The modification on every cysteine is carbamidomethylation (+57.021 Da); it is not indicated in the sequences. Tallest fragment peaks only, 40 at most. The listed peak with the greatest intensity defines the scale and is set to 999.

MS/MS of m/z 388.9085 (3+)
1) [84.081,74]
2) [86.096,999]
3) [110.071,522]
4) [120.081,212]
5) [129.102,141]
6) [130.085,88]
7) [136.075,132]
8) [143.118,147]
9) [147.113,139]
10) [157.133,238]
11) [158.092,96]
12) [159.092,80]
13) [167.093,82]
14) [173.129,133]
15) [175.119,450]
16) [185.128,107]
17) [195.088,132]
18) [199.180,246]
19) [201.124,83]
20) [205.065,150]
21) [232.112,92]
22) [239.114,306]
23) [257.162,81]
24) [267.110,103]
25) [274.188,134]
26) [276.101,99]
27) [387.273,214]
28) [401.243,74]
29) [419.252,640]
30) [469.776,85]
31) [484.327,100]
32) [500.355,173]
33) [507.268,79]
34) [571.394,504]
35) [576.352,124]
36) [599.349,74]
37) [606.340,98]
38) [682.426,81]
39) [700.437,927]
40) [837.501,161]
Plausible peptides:
  LLTHEALLVR: 0.99
Molecular formula: C53H93N15O14
Precursor error: +0.9 ppm
Matched intensity: 72%
Cleavages seen: 8 of 9
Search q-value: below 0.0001
Protein match: HEAT repeat-containing protein (TGME49_315670, S8EX93)
Location: 266-275
Species: Toxoplasma gondii
Observed mass: 1163.704 Da
Order taken from the database: none
Fragment annotation: 86.096 -> imm. L/I, 110.071 -> imm. H, 157.133 -> internal AL-CO, 158.092 -> y(1)-NH3, 175.119 -> y(1), 185.128 -> internal AL, 199.180 -> a(2), 239.114 -> internal TH, 257.162 -> y(2)-NH3, 267.110 -> internal HE, 274.188 -> y(2), 387.273 -> y(3), 419.252 -> y(7)++, 469.776 -> y(8)++, 500.355 -> y(4), 571.394 -> y(5), 682.426 -> y(6)-H2O, 700.437 -> y(6), 837.501 -> y(7)

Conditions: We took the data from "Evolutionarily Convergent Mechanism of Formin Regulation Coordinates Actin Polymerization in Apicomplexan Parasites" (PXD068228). Source species: Toxoplasma gondii ME49. Recorded for this sample: strain: ME49; extract: in-gel tryptic digest. The sample was digested using trypsin. The experiment used Orbitrap Eclipse as its mass spectrometer.